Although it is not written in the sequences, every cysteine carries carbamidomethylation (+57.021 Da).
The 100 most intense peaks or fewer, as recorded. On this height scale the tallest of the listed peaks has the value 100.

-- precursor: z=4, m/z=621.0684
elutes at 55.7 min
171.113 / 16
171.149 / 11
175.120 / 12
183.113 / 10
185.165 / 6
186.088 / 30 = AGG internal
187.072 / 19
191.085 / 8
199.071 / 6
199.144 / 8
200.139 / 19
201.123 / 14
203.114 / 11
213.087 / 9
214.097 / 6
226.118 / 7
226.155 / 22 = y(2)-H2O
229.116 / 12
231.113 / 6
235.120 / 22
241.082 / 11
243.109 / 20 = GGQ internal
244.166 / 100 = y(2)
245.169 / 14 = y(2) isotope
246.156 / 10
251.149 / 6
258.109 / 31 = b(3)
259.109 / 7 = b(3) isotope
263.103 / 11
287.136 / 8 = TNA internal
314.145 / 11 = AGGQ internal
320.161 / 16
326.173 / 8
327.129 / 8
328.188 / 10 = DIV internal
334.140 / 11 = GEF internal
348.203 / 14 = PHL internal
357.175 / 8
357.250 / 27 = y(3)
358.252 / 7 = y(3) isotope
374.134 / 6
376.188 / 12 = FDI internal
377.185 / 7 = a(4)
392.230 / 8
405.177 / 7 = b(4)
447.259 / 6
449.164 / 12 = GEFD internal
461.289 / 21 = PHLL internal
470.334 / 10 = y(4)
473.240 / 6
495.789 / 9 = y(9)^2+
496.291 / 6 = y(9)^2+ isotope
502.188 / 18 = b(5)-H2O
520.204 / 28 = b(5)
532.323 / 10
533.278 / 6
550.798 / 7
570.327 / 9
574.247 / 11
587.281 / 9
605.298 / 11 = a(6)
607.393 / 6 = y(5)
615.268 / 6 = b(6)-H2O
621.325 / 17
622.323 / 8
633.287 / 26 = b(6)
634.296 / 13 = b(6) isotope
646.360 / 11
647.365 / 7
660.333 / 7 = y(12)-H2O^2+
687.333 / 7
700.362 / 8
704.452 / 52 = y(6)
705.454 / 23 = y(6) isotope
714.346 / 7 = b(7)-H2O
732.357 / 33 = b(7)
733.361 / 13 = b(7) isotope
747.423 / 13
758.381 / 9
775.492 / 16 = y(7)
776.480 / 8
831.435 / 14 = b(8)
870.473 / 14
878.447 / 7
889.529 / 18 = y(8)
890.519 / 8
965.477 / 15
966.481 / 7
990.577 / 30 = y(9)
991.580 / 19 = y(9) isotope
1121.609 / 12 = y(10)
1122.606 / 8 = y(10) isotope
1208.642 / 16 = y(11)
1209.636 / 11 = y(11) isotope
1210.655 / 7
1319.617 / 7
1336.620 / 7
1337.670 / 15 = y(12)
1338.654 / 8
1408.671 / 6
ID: AGEFDIVVAGGQESMTNAPHLLPK (firm, 99%)
Modified residues: none; Formula: C109H173N29O35S; Precursor error: +3.0 ppm; Matched intensity: 60%; Backbone bonds with an ion: 17 of 23; From protein: Probable acetyl-CoA acetyltransferase (OGH68_25190, A0ABY6IBR1); Location: 109-132; Species: Streptomyces peucetius; Measured neutral mass: 2480.244 Da; Order not fixed by the main ion series: A1-E3, A9-Q12, P23-K24

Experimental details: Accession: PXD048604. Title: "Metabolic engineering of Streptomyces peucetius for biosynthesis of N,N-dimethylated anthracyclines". The sample was obtained from Streptomyces peucetius subsp. caesius. Protease for the digest: trypsin. Tandem mass spectra were obtained on Q Exactive HF by means of HCD fragmentation.